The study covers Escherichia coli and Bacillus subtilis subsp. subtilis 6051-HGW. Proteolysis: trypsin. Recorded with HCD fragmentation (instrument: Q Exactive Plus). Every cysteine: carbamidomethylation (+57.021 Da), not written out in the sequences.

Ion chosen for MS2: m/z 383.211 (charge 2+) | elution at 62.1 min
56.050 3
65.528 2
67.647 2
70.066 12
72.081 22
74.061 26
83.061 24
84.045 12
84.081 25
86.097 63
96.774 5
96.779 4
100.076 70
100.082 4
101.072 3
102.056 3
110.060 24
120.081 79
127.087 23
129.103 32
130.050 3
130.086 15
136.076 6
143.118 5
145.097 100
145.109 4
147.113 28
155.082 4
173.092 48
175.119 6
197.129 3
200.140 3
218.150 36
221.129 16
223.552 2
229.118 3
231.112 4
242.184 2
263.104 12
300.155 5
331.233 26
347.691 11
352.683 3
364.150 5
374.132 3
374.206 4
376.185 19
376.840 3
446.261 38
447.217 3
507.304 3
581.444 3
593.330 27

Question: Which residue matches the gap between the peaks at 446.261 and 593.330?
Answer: The peaks are 147.069 apart, matching phenylalanine (F) with residue mass 147.068.

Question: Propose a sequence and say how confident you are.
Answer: ATFDLAK (prob. 0.99)

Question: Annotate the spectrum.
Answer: immonium T 74.06, immonium K-NH3 84.08, immonium L/I 86.10, immonium F 120.08, y1-H2O 129.10, y1-NH3 130.09, a2 145.10, y1 147.11, b2-H2O 155.08, b2 173.09, y2-H2O 200.14, y2 218.15, int DL 229.12, int FD 263.10, int DLA 300.16, y3 331.23, y6^2 347.69, int TFD 364.15, parent-H2O^2 374.21, int FDL 376.19, y4 446.26, y5 593.33